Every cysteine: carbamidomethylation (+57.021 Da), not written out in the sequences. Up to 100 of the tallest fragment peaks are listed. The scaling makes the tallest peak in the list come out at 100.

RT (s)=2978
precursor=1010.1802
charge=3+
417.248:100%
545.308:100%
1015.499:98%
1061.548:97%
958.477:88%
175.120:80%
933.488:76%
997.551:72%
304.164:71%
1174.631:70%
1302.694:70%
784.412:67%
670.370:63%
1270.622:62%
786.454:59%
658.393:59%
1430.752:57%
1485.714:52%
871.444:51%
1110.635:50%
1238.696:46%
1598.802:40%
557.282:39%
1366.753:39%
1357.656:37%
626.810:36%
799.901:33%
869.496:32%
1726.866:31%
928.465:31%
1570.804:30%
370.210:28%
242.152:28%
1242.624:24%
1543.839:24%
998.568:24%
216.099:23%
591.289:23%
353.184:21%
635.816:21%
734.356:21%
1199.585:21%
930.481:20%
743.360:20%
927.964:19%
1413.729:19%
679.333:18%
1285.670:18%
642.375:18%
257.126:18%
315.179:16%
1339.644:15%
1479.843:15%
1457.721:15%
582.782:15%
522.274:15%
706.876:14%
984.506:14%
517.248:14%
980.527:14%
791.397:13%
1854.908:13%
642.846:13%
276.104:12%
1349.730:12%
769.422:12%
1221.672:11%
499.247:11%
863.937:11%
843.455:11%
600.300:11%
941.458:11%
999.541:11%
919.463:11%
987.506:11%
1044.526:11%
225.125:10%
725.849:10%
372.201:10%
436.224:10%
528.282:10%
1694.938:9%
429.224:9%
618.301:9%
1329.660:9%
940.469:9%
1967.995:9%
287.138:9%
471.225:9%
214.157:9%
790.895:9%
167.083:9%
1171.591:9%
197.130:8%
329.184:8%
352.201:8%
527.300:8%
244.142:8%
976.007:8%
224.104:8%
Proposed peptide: RSAGGQLNSSGPSASQLQQLQM(+15.99)QLQLER
Estimated probability: 99%
Modifications: oxidation on M22 | Molecular formula: C123H210N42O45S | Theoretical neutral mass: 3027.5156 Da | Mass error: +1.0 ppm | Share of listed intensity explained: 93% | Backbone bonds with an ion: 25 of 27 | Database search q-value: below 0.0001 | Measured neutral mass: 3027.519 Da
Peak annotations: 175.120: y1; 214.157: internal QL-CO; 216.099: internal SQ; 242.152: internal QL; 244.142: b2; 257.126: internal QQ; 276.104: internal QM(+15.99); 287.138: y2-NH3; 304.164: y2; 315.179: b3; 329.184: internal SQL; 370.210: internal QLQ; 372.201: b4; 417.248: y3; 429.224: b5; 436.224: b9++; 471.225: b10-NH3++; 499.247: b11-H2O++; 517.248: internal QLQM(+15.99); 522.274: y8-H2O++; 527.300: y4-H2O; 528.282: y4-NH3; 545.308: y4; 557.282: b6; 591.289: b13-H2O++; 600.300: b13++; 626.810: b14-H2O++; 635.816: b14++; 642.375: a7; 642.846: y10-H2O++; 658.393: y5; 670.370: b7; 679.333: b15++; 706.876: y11-H2O++; 734.356: b16-H2O++; 743.360: b16++; 769.422: y6-NH3; 784.412: b8; 786.454: y6; 790.895: b17-H2O++; 791.397: b17-NH3++; 799.901: b17++; 843.455: a9; 863.937: b18++; 869.496: y7-CH4SO; 871.444: b9; 927.964: b19++; 928.465: b19++ isotope; 930.481: a10; 933.488: y7; 940.469: b10-H2O; 941.458: b10-NH3; 958.477: b10; 984.506: b20++; 987.506: a11; 997.551: y8-CH4SO; 1015.499: b11; 1044.526: y8-NH3; 1061.548: y8; 1110.635: y9-CH4SO; 1171.591: y21-NH3++; 1174.631: y9; 1199.585: b13; 1238.696: y10-CH4SO; 1242.624: b24++; 1270.622: b14; 1285.670: y10-NH3; 1302.694: y10; 1329.660: a15; 1339.644: b15-H2O; 1357.656: b15; 1366.753: y11-CH4SO; 1413.729: y11-NH3; 1430.752: y11; 1457.721: a16; 1479.843: y12-CH4SO; 1485.714: b16; 1543.839: y12; 1570.804: a17; 1598.802: b17; 1694.938: y14-CH4SO; 1726.866: b18; 1854.908: b19; 1967.995: b20

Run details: Proteins were cut into peptides with trypsin. Run on Orbitrap Exploris 480, fragmented with HCD.